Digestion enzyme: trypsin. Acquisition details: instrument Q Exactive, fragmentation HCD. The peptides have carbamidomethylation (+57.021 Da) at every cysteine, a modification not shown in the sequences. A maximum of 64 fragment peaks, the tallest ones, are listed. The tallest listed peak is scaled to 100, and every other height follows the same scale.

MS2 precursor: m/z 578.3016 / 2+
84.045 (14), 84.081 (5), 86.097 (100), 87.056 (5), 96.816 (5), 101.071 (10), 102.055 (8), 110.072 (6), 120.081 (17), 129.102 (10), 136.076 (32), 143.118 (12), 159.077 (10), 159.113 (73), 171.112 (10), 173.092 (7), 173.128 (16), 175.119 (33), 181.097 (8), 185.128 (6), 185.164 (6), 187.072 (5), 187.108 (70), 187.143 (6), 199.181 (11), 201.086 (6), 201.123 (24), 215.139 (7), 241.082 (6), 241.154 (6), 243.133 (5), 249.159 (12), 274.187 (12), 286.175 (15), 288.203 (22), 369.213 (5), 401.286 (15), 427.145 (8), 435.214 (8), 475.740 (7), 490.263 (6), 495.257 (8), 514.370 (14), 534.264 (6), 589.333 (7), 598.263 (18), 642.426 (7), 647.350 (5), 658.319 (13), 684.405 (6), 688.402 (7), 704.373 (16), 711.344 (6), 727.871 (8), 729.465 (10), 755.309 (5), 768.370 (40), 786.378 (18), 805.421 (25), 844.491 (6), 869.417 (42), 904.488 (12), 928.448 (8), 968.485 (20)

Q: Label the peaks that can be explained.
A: {"Imm-L/I": 86.097, "y1": 175.119, "y2": 288.203, "y3": 401.286, "y4": 514.370, "a1": 84.045, "y6": 729.465, "Imm-Q": 101.071, "Imm-E": 102.055, "b4": 427.145, "y5": 642.426, "b2": 241.082, "y7": 844.491}

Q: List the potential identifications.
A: {"[Gln->pyro-Glu]-QEADSQLILR": "99%"}

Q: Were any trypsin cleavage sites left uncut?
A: Missed cleavages: none.